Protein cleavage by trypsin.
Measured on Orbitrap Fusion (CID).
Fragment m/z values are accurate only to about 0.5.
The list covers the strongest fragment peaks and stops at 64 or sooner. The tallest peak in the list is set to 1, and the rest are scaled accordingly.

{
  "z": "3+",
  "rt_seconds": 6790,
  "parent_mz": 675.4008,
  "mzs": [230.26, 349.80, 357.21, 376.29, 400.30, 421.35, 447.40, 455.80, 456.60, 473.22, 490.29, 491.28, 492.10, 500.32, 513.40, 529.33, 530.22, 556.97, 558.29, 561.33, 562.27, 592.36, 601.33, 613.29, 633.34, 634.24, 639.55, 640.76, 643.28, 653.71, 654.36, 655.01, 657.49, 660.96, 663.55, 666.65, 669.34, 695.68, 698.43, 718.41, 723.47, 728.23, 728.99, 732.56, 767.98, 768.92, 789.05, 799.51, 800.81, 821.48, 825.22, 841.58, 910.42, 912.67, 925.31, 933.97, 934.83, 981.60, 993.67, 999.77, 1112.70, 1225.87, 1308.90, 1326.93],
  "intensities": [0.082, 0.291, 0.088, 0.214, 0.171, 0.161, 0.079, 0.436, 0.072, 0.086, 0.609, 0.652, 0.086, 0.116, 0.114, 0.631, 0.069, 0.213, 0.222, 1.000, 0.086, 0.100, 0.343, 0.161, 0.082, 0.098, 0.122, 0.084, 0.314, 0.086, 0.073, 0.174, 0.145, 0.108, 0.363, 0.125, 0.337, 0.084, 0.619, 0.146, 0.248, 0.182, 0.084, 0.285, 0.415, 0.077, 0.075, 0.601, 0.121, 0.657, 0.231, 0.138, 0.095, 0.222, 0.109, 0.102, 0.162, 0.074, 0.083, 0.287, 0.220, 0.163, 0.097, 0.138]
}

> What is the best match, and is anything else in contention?
- [TMT6plex]-EGAALGLSALLTHANK[TMT6plex] (very high)

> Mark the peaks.
y1 376.29
y2 490.29
y3 561.33
y4 698.43
y4^2+ 349.80
y5 799.51
y5^2+ 400.30
y6 912.67
y9^2+ 592.36
b4 558.29
b7 841.58
b9^2+ 500.32
b10 1112.70
b10^2+ 556.97
b11 1225.87
b11^2+ 613.29
b12 1326.93
b13^2+ 732.56
b14^2+ 767.98
b15^2+ 825.22
b5-NH3 654.36
b8-H2O^2+ 455.80
b9-H2O 981.60
b9-H2O^2+ 491.28
b12-H2O^2+ 655.01
b13-H2O^2+ 723.47
y7^2+ or y13^3+ 513.40
parent-H2O^3+ 669.34
y3 M+1 562.27

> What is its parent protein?
Stalled ribosome sensor GCN1-like HEAT repeats region domain-containing protein (PAPYR_2126, A0ABQ8UUW6), residues 288 to 303.

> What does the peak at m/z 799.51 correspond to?
The ion at m/z 799.51 is y5, corresponding to the last 5 residues (THANK), charge 1+.

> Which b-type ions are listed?
b4, b7, b9, b10, b11, b12, b13, b14 and b15.

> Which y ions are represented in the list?
y1, y2, y3, y4, y5, y6 and y9.